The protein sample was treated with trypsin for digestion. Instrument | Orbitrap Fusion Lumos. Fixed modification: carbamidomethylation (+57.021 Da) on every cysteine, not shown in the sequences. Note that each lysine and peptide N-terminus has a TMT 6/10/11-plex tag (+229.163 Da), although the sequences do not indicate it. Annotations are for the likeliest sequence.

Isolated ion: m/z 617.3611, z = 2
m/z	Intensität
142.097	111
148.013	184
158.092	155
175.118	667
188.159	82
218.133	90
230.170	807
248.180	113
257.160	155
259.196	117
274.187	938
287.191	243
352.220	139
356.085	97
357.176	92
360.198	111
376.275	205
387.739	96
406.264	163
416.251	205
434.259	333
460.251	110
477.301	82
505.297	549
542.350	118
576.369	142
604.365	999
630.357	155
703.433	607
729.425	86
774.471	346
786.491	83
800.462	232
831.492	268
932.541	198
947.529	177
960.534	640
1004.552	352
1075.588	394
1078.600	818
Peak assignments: b4 at 604.365; y2 at 274.187; cleaved tag at 230.170; y1 at 175.118; b8 at 960.534; b5 at 703.433; b3 at 505.297; b6 at 774.471; b2 at 434.259; b7 at 831.492; b1 at 287.191; y8 at 800.462; b2-H2O at 416.251; a8 at 932.541; y9 at 947.529; a2 at 406.264; y1-NH3 at 158.092; y2-NH3 at 257.160; y6 at 630.357; a4 at 576.369; a1 at 259.196; y4 at 460.251; VAGE internal at 357.176; y7 at 729.425; a3 at 477.301
Peptide: GFAVVAGEVR
Estimated confidence: 99%
Modifications: only the fixed ones
Elemental formula: C53[13C]4H93N14[15N]O15
Error: -0.3 ppm
Share of listed intensity explained: 74%
Precursor neutral mass: 1232.708 Da
Order not fixed by the main ion series: none